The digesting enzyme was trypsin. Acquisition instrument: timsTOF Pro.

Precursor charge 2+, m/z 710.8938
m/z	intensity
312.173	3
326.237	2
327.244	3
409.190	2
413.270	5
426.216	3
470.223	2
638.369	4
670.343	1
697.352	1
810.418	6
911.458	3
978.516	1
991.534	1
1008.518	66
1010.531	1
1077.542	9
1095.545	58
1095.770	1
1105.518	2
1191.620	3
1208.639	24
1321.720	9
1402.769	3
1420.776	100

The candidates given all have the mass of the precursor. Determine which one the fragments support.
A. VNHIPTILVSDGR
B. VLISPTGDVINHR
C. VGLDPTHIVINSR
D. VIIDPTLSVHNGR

Choose B, VLISPTGDVINHR.

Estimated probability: 99%
Explained peaks:
312.173 → y(2)
326.237 → b(3)
409.190 → y(3)-NH3
413.270 → b(4)
426.216 → y(3)
470.223 → int PTGDV
638.369 → y(5)
810.418 → y(7)
911.458 → y(8)
1008.518 → y(9)
1077.542 → y(10)-H2O
1095.545 → y(10)
1191.620 → y(11)-NH3
1208.639 → y(11)
1321.720 → y(12)
1420.776 → prec